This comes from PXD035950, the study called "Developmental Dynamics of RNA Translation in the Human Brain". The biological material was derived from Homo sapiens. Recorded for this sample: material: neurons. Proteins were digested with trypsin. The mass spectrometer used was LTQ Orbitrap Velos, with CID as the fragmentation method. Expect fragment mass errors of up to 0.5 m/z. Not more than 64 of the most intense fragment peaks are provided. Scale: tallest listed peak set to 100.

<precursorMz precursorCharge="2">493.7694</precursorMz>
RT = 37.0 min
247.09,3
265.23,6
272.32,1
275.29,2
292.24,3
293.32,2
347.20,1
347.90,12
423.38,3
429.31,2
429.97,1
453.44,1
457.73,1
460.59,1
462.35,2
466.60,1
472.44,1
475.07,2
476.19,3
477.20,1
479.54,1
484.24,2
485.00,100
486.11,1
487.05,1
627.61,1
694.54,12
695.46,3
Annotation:
265.23: a2
347.90: y6 2+
429.31: y7 2+
485.00: p-H2O 2+
694.54: y6
695.46: y6 M+1
Sequences that fit:
* EYPHIVTK (0.90)
PTMs: none | Precursor mass error: +1.0 ppm | Bonds covered: 2 of 7 | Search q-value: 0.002 | From protein: Arylsulfatase B (ARSB, P15848) | Species: Homo sapiens | Observed mass: 985.524 Da | Order taken from the database: P3-K8